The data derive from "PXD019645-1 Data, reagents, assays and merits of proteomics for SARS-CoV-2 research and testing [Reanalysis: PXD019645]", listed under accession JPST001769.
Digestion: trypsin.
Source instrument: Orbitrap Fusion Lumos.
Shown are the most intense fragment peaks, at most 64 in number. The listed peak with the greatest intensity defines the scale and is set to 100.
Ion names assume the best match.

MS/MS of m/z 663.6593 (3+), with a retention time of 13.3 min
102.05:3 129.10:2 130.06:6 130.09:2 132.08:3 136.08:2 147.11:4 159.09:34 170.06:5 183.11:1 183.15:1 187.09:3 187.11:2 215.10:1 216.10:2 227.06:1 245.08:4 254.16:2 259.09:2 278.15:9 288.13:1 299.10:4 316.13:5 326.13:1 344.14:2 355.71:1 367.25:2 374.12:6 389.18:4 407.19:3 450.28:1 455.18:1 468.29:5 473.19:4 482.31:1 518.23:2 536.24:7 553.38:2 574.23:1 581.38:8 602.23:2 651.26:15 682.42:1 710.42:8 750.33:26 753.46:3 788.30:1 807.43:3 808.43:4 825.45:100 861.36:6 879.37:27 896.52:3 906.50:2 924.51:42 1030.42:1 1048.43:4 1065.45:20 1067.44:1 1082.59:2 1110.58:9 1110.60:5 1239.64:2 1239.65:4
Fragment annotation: 147.11 [y1]; 278.15 [y2]; 407.19 [y3]; 536.24 [y4]; 651.26 [y5]; 326.13 [y5++]; 750.33 [y6]; 879.37 [y7]; 1065.45 [y8]; 254.16 [b2]; 367.25 [b3]; 468.29 [b4]; 581.38 [b5]; 710.42 [b6]; 355.71 [b6++]; 825.45 [b7]; 924.51 [b8]; 1110.60 [b9]; 1239.64 [b10]; 129.10 [y1-H2O]; 130.09 [y1-NH3]; 389.18 [y3-H2O]; 518.23 [y4-H2O]; 861.36 [y7-H2O]; 1048.43 [y8-NH3]; 450.28 [b4-H2O]; 807.43 [b7-H2O]; 808.43 [b7-NH3]; 906.50 [b8-H2O]; 553.38 [a5]; 682.42 [a6]; 896.52 [a8]; 1082.59 [a9]; 187.11 [int. DV-CO]; 215.10 [int. DV]; 227.06 [int. ED-H2O]; 245.08 [int. ED]; 259.09 [int. EE]; 288.13 [int. WE-CO]; 316.13 [int. WE]; 344.14 [int. EDV]; 374.12 [int. DEE]; 473.19 [int. EVDE]; 102.05 [immonium E]; 159.09 [immonium W]
Sequence: RPLTLEDVWEVDEEMK
Est. probability: 0.99
Mods: none | Elemental formula: C87H137N21O30S | Mass error: -0.0 ppm | Explained intensity: 88% | Measured neutral mass: 1987.956 Da